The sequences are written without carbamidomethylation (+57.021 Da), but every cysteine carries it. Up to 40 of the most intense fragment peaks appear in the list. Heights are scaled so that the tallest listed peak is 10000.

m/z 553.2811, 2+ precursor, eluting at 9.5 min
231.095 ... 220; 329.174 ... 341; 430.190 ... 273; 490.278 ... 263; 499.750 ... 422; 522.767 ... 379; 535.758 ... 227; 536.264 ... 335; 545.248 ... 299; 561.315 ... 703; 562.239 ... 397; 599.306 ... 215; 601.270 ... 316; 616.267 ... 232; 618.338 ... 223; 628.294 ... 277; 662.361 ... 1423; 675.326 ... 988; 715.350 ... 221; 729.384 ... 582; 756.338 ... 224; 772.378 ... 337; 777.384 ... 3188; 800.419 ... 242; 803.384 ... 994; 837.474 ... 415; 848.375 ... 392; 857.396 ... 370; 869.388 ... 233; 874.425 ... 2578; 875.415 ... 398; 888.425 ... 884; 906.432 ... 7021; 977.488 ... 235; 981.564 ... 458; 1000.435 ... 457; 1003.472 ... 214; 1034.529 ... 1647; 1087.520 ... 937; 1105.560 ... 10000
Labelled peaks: 490.278 y4; 561.315 y5; 662.361 y6; 777.384 y7; 906.432 y8; 1034.529 y9; 329.174 b3; 545.248 b5; 800.419 b8; 888.425 y8-H2O; 1105.560 precursor
Best candidate: AKEDTAAIMR - 99%
Mods: none
Monoisotopic mass: 1104.5597 Da
Precursor mass error: -10.9 ppm
Matched intensity: 66%
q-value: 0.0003
Probable co-eluting peptide: TEAQIEEER (2+), giving 231.095 b2; 430.190 b4; 675.326 y5; 803.384 y6; 874.425 y7

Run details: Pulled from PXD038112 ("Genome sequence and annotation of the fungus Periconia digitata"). In terms of species, the sample is from Periconia digitata. Experimental condition: strain: Y3 (CNCM I-4278); material: mycelium. The proteins had been digested by trypsin. Analysis was carried out on timsTOF Pro.